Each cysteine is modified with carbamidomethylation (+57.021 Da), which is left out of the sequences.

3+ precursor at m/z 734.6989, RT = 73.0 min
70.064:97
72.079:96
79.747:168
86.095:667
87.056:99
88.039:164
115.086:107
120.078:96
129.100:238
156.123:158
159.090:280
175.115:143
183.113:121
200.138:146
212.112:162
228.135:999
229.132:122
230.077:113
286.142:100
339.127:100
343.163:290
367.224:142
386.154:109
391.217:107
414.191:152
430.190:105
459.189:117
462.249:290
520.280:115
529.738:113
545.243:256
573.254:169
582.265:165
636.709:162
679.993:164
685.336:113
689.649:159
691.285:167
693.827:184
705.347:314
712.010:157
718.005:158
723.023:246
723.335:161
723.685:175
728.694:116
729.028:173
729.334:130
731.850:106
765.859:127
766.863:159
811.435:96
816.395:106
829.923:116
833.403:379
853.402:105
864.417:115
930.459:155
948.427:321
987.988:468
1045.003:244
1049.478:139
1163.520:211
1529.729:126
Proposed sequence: LNDAMKPGLVNTDQGWWTR
Posterior probability: 99%
Elemental formula: C97H148N28O29S
Calculated monoisotopic mass: 2201.0688 Da
Share of listed intensity explained: 60%
Bond coverage: 12 of 18
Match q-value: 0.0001
From protein: Dimethyl sulfoxide reductase (dmsA, I3R6N6)
Location: 750-768
Observed mass: 2201.075 Da
Interpreted peaks: 70.064 is immonium P, 72.079 is immonium V, 86.095 is immonium L/I, 87.056 is immonium N, 88.039 is immonium D, 159.090 is immonium W, 200.138 is a2, 228.135 is b2, 230.077 is int ND, 343.163 is b3, 414.191 is b4, 430.190 is int VNTD, 462.249 is y3, 520.280 is b10++, 545.243 is b5, 573.254 is y9-H2O++, 582.265 is y9++, 685.336 is b13++, 705.347 is y5, 728.694 is prec-H2O+++, 729.028 is prec-NH3+++, 816.395 is y6-NH3, 833.403 is y6, 930.459 is y16++, 948.427 is y7, 987.988 is y17++, 1045.003 is y18++, 1049.478 is y8, 1163.520 is y9, 1529.729 is y13

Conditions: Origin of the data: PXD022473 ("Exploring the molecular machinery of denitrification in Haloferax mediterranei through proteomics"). Sample origin: Haloferax mediterranei ATCC 33500. The sample: strain: R-4 (ATCC 33500); material: membrane fraction (detergent micelles); genotype: wild type; treatment: anaerobic with 50 mM nitrate (denitrifying); time: 6 days anaerobic incubation; medium: 20% salt water with 0.5% yeast extract; extract: Triton X-100 solubilised membrane proteins; method: reversed-phase peptide LC, positive ESI QTOF, Auto MS/MS. Proteolytic enzyme: trypsin. Fragmentation was carried out by CID.